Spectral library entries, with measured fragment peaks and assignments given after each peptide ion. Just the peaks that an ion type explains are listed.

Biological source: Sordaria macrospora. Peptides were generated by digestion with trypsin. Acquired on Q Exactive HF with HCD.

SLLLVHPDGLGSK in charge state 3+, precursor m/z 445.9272
  110.072=382 "imm H"
  129.102=78 "y1-H2O+"
  130.087=52 "y1-NH3+"
  147.113=63 "y1+"
  173.129=999 "a2+"
  199.181=169 "int(LL-CO)"
  201.124=161 "b2+"
  209.140=28 "int(VH-CO)"
  216.133=12 "y2-H2O+"
  227.176=168 "int(LL)"
  234.141=25 "y2+"
  235.119=16 "int(HP)"
  237.135=95 "int(VH)"
  270.109=17 "int(PDG)"
  291.165=74 "y3+"
  337.184=12 "y7++"
  350.218=63 "int(LVH)"
  405.709=25 "y8++"
  461.271=121 "y5+"
  463.303=22 "int(LLVH)"
  527.245=13 "int(PDGLGS)"
  568.329=17 "y11++"
  576.299=49 "y6+"
  655.339=25 "y7-H2O+"
  673.352=426 "y7+"
  792.394=49 "y8-H2O+"
  810.404=54 "y8+"
  909.481=17 "y9+"
Estimated confidence: very high, 99%